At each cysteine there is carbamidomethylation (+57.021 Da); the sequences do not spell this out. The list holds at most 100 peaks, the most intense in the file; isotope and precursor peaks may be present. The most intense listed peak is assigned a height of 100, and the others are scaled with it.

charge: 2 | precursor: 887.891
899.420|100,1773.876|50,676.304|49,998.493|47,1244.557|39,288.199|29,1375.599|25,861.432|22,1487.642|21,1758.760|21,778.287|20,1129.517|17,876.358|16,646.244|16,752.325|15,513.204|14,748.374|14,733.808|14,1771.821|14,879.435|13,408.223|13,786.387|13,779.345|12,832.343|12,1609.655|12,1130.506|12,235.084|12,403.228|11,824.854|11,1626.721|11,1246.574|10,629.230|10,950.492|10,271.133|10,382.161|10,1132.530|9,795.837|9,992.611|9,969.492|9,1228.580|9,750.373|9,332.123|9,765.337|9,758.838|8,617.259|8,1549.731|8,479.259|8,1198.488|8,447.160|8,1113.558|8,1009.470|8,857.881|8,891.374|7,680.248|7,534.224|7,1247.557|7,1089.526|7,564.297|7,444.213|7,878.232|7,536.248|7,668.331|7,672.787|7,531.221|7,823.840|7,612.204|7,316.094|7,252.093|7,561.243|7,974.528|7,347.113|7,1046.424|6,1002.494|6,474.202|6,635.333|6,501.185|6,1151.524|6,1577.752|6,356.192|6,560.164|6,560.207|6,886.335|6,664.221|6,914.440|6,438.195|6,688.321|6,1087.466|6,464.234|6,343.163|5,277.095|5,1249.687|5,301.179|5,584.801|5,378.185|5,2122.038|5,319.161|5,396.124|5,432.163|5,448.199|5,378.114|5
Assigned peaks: [(288.199, "y2"), (403.228, "y3"), (899.420, "y8"), (998.493, "y9"), (1129.517, "y10"), (1244.557, "y11"), (1375.599, "y12"), (752.325, "y13^2"), (531.221, "b5"), (646.244, "b6"), (876.358, "b8"), (779.345, "y14-NH3^2"), (513.204, "b5-H2O"), (629.230, "b6-NH3"), (378.114, "internal-MDM")]
Top hit: EAAQMDMVND[Dehydrated]GVEDLR (confidence 55%) or EAAQMDMVNDGVE[Dehydrated]DLR (confidence 30%)
The site of the modification is ambiguous.
Taxon: Mus musculus
Measured neutral mass: 1773.767 Da

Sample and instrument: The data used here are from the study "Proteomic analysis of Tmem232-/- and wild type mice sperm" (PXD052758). Organism(s): Mus musculus. Sample conditions: material: sperm from caudal epididymis; time: 8 weeks old; multiplexed genotypes: Tmem232 knockout and wild type. Digestion of the proteins employed trypsin. Measurements were performed with timsTOF Pro as the instrument. Fragment m/z values are singly charged equivalents where a charge could be assigned, and as recorded otherwise.